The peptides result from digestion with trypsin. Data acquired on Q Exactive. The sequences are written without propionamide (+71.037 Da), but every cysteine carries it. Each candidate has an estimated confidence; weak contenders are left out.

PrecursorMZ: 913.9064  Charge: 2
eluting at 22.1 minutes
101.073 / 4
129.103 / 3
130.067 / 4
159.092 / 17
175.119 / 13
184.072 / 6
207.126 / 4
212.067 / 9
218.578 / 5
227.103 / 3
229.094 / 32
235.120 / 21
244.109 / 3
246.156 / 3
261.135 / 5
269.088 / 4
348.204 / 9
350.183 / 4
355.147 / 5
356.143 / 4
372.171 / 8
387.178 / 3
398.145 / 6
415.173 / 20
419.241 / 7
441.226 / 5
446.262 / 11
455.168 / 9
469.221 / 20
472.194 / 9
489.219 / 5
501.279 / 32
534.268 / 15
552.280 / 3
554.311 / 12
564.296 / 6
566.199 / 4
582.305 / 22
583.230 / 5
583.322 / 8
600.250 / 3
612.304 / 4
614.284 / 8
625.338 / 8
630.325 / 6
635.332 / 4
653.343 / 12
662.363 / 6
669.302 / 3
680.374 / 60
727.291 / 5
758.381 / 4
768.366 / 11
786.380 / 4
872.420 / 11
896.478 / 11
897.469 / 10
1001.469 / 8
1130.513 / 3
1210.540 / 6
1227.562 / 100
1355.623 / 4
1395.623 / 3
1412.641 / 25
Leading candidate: NNWGQPEENQEPSAAR - almost certain
Modified residues: none
Molecular formula: C75H111N25O29
Calculated mass: 1825.7980 Da
Error: +0.2 ppm
Peak labels: y1 at 175.119; y2 at 246.156; y5 at 501.279; y6 at 630.325; y7 at 758.381; y8 at 872.420; y9 at 1001.469; y10 at 1130.513; y11 at 1227.562; y11(2+) at 614.284; y12 at 1355.623; y13 at 1412.641; b2 at 229.094; b3 at 415.173; b4 at 472.194; b5 at 600.250; y11-NH3 at 1210.540; y13-NH3 at 1395.623; b2-NH3 at 212.067; b3-NH3 at 398.145; b4-NH3 at 455.168; b5-NH3 at 583.230; a3 at 387.178; internal-PE at 227.103; internal-WG at 244.109; internal-PEE at 356.143; internal-WGQP at 469.221; internal-PEENQE at 727.291; imm. W at 159.092